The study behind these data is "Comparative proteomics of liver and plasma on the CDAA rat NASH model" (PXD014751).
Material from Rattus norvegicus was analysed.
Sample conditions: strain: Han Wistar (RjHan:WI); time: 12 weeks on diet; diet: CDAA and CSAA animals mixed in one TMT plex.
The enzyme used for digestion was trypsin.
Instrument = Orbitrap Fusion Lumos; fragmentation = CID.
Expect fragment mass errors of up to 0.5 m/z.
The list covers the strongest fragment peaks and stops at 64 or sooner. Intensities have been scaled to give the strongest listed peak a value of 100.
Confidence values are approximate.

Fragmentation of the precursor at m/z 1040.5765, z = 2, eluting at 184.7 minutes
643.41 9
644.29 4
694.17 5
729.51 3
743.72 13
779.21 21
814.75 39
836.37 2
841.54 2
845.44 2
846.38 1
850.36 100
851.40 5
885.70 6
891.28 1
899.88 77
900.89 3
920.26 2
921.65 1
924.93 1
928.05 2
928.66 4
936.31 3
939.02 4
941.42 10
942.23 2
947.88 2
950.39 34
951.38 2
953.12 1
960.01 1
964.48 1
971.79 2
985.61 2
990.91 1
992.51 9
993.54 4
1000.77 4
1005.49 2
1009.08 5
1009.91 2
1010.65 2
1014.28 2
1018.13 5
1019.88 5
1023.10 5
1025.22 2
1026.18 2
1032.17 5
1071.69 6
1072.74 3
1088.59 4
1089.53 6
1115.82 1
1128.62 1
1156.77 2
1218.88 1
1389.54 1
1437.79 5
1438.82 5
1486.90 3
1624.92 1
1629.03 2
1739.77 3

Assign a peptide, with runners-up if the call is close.
[+229.1629]-NLADK[+229.1629]APSMVAAAVTY, 99%

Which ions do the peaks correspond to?
643.41 -> b4 | 644.29 -> b4 isotope | 743.72 -> b10^2 | 779.21 -> b11^2 | 814.75 -> b12^2 | 850.36 -> b13^2 | 899.88 -> b14^2 | 941.42 -> b15-H2O^2 or b15-NH3^2 | 950.39 -> b15^2 | 1000.77 -> b5 | 1071.69 -> b6 | 1072.74 -> b6 isotope | 1437.79 -> y12 | 1438.82 -> y12 isotope